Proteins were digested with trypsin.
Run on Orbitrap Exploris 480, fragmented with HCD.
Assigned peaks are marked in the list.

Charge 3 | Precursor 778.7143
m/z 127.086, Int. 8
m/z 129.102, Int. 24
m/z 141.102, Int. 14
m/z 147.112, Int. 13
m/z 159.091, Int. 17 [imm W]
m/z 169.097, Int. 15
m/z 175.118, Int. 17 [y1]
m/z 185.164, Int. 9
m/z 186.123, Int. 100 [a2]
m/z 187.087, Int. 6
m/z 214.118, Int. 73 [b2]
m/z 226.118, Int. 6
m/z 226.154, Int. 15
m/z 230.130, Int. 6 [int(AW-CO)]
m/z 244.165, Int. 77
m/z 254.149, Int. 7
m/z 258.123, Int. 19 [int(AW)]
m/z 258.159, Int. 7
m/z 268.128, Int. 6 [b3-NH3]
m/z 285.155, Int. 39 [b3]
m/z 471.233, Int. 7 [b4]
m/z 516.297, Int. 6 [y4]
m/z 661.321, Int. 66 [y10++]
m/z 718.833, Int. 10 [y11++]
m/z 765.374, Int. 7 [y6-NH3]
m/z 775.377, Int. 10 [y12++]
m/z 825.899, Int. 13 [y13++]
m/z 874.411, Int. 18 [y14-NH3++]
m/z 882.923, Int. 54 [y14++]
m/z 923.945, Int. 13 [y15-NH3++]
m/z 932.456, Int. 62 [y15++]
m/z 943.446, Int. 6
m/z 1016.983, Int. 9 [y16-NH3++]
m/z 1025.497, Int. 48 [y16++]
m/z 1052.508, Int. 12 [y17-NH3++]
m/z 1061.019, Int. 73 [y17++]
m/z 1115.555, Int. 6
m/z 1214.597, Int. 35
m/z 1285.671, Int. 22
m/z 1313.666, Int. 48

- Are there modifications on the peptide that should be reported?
  None.

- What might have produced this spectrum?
  NVAWVNTIDYNYVHEANRR (prob. 99%)